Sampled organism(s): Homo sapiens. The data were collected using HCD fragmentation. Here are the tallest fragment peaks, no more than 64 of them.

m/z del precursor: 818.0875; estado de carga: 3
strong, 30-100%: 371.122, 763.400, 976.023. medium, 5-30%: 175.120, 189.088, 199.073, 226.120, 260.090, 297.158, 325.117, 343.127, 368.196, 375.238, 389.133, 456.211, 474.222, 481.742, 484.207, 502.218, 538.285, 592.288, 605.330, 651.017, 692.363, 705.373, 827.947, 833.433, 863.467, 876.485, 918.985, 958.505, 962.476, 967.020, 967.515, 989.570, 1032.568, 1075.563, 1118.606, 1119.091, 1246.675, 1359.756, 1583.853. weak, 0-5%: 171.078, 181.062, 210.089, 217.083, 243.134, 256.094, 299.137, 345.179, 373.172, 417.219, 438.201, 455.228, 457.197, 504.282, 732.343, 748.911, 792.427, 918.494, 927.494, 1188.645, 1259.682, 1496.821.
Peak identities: y1 175.120; y3 375.238; y4 504.282; y5 605.330; y6 692.363; y7 763.400; y8 876.485; y9 989.570; y10 1118.606; y11 1246.675; y12 1359.756; y13 1496.821; y13++ 748.911; y14 1583.853; y14++ 792.427; y15++ 827.947; y16++ 863.467; y17++ 927.494; y18++ 976.023; y19++ 1032.568; b2 217.083; b4 389.133; b5 502.218; b14++ 732.343; y17-H2O++ 918.494; y17-NH3++ 918.985; y18-H2O++ 967.020; y18-NH3++ 967.515; b2-H2O 199.073; b3-H2O 256.094; b4-H2O 371.122; b5-H2O 484.207; a2 189.088; a5 474.222; internal-PQ 226.120; internal-EL 243.134; internal-SGD 260.090; internal-PQA 297.158; internal-PQAA 368.196; internal-SGDL 373.172; internal-PQAAS 455.228; internal-PQAASH 592.288
Candidate: ESGDLPQAASHLQELLASTESIR (confident, 99%)
Formula: C103H170N30O39
Calculated monoisotopic mass: 2451.2241 Da
Error: +6.7 ppm
Explained intensity: 79%
Cleavages seen: 19 of 22
Taxon: Homo sapiens
Precursor neutral mass: 2451.241 Da
Stretches of unproven order: E1-S2, G3-D4, S21-I22